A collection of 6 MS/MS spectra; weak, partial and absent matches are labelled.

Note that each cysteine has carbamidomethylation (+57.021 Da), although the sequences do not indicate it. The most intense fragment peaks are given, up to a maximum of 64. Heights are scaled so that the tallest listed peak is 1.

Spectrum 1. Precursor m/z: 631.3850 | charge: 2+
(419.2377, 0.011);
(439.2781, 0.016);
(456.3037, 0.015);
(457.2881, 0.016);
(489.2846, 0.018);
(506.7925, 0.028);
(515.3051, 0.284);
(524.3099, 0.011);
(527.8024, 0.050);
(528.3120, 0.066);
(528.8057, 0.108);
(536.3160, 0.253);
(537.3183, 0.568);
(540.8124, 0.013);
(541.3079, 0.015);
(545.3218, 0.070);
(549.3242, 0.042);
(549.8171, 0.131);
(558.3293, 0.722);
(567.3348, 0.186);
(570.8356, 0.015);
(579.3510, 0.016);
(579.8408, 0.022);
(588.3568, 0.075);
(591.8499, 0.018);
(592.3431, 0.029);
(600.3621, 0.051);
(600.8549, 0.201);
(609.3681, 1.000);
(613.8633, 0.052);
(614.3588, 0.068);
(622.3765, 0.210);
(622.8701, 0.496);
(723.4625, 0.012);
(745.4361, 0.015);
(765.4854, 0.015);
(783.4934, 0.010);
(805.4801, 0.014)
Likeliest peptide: not identified

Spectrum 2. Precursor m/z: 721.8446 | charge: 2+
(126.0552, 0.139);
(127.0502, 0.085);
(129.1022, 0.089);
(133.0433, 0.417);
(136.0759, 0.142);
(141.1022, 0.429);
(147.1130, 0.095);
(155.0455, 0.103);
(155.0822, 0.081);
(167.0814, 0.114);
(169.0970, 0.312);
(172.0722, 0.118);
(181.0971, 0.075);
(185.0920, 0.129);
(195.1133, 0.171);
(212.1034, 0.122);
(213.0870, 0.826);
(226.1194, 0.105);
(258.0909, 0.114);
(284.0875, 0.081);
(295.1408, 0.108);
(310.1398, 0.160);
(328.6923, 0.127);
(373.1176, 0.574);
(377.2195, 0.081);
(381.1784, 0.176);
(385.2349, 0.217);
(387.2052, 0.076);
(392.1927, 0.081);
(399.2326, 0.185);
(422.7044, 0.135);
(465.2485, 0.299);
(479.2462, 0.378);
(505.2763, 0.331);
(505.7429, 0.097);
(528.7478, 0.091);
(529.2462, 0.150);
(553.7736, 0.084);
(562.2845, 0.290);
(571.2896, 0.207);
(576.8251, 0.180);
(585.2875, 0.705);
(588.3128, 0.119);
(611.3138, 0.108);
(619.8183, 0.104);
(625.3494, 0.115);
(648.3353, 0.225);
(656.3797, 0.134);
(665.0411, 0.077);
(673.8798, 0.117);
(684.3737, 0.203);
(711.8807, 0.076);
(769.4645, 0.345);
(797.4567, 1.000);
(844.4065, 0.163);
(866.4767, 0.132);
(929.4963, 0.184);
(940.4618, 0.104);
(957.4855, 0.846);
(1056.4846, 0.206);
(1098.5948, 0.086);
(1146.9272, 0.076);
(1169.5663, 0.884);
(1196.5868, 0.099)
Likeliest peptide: no confident match

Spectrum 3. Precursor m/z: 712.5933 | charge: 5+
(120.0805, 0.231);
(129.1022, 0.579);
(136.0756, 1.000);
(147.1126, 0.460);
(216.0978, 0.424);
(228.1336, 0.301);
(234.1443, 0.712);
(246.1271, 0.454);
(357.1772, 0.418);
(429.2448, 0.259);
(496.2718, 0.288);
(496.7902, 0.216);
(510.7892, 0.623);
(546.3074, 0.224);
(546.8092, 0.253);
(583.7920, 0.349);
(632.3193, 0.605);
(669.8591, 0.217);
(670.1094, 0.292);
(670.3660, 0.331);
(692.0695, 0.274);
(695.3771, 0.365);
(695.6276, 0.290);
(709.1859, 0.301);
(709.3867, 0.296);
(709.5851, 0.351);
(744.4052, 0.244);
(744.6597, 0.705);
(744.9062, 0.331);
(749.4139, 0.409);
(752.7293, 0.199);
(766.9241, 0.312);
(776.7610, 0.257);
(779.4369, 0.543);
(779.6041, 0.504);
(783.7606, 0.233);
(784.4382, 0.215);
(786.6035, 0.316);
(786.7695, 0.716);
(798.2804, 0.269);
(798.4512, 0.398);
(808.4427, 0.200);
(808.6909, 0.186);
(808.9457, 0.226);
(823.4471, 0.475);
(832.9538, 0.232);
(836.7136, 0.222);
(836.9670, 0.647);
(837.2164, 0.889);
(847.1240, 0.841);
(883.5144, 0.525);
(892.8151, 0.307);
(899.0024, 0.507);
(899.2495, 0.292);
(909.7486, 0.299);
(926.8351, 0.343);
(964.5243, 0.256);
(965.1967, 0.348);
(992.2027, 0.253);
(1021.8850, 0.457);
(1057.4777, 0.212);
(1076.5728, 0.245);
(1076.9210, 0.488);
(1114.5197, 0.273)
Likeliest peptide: SQLLRWVHALVPRAQYTSGRGSSAVGLTAYVSK
Estimated probability: 0.90
Formula: C159H256N48O45
Precursor error: +2.3 ppm
Backbone bonds with an ion: 11 of 32
Order not fixed by the main ion series: S1-Q2, L3-W6, L10-V11, P12-G26, T28-A29, Y30-V31
Annotated peaks: 129.1022 (y1-18), 136.0756 (immonium Y), 147.1126 (y1), 216.0978 (b2), 228.1336 (int. AVG), 234.1443 (y2), 496.2718 (y4), 510.7892 (b8(2+)), 546.3074 (b9(2+)), 546.8092 (b9(2+) isotope), 709.1859 (precursor-17(5+)), 709.3867 (precursor-17(5+) isotope), 709.5851 (precursor-17(5+) 2nd isotope), 752.7293 (y22(3+)), 784.4382 (b6), 823.4471 (y24(3+)), 847.1240 (y25(3+)), 883.5144 (b7), 892.8151 (y26(3+)), 926.8351 (b26(3+)), 964.5243 (b27(3+)), 1021.8850 (b29(3+))

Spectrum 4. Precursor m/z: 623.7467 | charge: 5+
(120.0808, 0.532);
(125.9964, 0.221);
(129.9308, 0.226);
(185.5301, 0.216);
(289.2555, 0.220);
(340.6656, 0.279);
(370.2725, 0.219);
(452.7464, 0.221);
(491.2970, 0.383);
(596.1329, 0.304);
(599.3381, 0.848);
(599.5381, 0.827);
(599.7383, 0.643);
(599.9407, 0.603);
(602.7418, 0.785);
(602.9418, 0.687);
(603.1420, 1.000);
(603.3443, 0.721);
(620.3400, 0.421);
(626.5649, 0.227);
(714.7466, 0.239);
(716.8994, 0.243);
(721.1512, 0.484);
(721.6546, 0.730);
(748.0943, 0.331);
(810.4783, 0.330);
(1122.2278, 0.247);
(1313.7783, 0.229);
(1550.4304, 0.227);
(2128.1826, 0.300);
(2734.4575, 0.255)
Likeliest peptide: not identified

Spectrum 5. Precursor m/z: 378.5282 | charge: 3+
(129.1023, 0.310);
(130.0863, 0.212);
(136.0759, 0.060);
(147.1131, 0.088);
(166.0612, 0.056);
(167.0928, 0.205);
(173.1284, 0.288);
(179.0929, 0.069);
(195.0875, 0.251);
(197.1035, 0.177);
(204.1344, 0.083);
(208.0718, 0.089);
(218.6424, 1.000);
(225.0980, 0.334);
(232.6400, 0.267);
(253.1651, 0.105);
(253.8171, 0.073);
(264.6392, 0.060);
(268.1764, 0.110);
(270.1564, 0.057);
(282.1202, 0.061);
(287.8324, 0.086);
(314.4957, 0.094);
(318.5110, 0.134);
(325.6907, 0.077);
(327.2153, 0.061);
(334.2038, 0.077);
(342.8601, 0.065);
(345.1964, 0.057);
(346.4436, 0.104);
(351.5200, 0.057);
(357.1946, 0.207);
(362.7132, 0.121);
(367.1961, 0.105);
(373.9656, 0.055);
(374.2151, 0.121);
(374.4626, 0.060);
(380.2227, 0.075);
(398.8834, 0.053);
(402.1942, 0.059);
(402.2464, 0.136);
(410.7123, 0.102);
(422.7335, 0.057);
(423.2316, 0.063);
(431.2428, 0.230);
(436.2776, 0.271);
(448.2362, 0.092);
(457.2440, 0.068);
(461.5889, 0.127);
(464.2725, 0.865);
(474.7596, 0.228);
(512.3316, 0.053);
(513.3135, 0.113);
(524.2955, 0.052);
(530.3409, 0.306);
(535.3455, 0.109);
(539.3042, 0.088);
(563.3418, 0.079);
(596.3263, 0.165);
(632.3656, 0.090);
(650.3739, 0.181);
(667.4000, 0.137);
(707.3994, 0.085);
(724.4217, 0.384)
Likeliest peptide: none found

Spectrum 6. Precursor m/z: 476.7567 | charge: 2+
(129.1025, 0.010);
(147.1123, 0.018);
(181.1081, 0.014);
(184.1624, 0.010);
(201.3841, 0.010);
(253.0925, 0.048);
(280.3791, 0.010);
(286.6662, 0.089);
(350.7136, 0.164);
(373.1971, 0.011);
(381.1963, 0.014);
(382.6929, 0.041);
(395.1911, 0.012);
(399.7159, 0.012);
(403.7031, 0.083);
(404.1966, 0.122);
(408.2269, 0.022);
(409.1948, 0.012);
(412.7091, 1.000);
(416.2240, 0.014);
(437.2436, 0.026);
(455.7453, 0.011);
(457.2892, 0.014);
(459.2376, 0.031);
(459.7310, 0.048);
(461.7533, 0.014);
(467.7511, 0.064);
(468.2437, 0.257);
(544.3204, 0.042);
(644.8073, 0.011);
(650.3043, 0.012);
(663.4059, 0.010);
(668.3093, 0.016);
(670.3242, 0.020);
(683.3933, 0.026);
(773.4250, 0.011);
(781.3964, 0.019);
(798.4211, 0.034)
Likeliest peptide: HDRSPGRK
Estimated probability: 0.95
Formula: C38H65N17O12
Precursor error: -1.1 ppm
Backbone bonds with an ion: 6 of 7
Order not fixed by the main ion series: P5-G6
Annotated peaks: 129.1025 (y1-18), 147.1123 (y1), 253.0925 (b2), 350.7136 (y6(2+)), 381.1963 (a3), 395.1911 (b7-17(2+)), 399.7159 (y7-17(2+)), 403.7031 (b7(2+)), 408.2269 (y7(2+)), 409.1948 (b3), 457.2892 (y4), 467.7511 (precursor-18(2+)), 468.2437 (precursor-17(2+)), 544.3204 (y5), 650.3043 (b6), 683.3933 (y6-17), 798.4211 (y7-17)

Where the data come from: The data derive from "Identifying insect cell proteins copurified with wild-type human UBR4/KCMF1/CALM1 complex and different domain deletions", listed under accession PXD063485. Taxon: Trichoplusia ni. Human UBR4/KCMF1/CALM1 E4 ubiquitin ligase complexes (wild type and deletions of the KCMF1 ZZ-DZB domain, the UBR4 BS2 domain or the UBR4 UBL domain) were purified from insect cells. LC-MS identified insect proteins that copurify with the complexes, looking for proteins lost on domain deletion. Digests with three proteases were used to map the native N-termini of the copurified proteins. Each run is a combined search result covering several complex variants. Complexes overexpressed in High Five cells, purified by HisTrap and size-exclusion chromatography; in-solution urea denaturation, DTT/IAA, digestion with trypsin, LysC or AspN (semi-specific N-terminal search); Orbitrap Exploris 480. Recorded for this sample: strain: High Five cells; material: purified recombinant human UBR4/KCMF1/CALM1 complex with copurified insect proteins; extract: HisTrap affinity and size-exclusion purification. Enzymatic digestion was performed using trypsin. Mass spectrometer Orbitrap Exploris 480, fragmentation HCD.